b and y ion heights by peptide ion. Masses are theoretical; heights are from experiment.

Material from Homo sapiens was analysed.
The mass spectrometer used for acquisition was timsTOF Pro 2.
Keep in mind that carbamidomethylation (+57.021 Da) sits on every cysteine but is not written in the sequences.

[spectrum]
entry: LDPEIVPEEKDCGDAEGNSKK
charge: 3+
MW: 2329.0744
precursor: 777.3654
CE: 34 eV
ProductMz  norm. int.  Ion
326.171  3677  b3
424.709  4229  y8++
455.214  4082  b4
533.304  3640  y5
568.298  4448  b5
667.366  7539  b6
719.317  3970  y13++
733.384  3162  y7
783.839  3015  y14++
832.365  10000  y15++
834.875  4192  b15++
848.411  3162  y8
881.899  3677  y16++
938.441  4412  y17++
1002.963  2096  y18++
1051.489  3271  y19++
1065.463  3933  y10
1308.585  2316  y12
1663.723  845  y15

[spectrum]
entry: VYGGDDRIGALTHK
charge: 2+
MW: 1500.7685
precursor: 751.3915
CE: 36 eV
ProductMz  norm. int.  Ion
284.172  3530  y2
492.209  10000  b5
626.362  9263  y6
895.547  8970  y8
1004.480  8086  b10
1117.564  8677  b11
1239.644  10000  y12
1402.707  7354  y13

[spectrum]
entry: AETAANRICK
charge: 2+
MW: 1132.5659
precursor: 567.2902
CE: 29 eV
ProductMz  norm. int.  Ion
307.143  6514  y2
690.372  6147  y5
714.353  10000  b7
761.409  5962  y6
827.437  7246  b8
832.446  4678  y7
933.493  7339  y8
987.468  7339  b9